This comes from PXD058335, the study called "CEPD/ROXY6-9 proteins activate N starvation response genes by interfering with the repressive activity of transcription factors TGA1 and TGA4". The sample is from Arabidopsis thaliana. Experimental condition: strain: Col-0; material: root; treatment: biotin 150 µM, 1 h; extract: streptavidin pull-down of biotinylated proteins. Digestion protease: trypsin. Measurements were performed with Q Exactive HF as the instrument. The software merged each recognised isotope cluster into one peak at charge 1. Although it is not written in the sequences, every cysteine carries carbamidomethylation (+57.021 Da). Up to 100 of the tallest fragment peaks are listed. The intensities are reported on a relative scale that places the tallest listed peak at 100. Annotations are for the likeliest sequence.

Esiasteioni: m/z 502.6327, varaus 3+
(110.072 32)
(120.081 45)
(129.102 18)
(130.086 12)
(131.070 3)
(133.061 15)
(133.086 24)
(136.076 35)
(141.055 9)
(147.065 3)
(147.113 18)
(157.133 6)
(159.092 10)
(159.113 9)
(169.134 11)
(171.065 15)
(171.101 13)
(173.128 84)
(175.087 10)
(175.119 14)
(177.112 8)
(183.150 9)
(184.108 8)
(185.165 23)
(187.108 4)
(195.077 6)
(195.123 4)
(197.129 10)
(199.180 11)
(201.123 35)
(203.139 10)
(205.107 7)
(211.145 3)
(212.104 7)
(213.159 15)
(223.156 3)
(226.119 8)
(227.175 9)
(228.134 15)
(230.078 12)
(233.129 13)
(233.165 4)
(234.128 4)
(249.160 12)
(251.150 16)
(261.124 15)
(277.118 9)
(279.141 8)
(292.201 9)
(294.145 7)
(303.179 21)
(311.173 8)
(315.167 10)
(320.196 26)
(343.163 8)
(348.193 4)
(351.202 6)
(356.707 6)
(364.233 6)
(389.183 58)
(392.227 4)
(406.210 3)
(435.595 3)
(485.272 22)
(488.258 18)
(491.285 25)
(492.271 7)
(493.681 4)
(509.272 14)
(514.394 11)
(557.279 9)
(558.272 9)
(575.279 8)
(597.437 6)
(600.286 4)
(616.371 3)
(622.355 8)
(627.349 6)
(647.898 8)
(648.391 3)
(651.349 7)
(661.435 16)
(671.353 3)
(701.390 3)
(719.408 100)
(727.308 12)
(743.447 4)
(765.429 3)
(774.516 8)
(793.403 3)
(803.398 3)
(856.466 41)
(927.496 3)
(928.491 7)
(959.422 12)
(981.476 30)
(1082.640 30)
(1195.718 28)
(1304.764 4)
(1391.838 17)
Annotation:
719.408 y7+
120.081 Imm-F
856.466 y8+
110.072 Imm-H
1082.640 y10+
1195.718 y11+
129.102 y1-H2O+
147.113 y1+
1391.838 y13+
228.134 internal-LGG
509.272 y5+
130.086 y1-NH3+
622.355 y6+
311.173 b3+
647.898 y12++
184.108 a2+
212.104 b2+
294.145 b3-NH3+
351.202 y7-H2O++
364.233 internal-LLH
195.077 b2-NH3+
701.390 y7-H2O+
Best match: NPVLLLHPLGGFTK (prob. 99%)
Theoretical neutral mass: 1504.8766 Da; Mass error: -0.2 ppm; Matched intensity: 32%; Observed mass: 1504.876 Da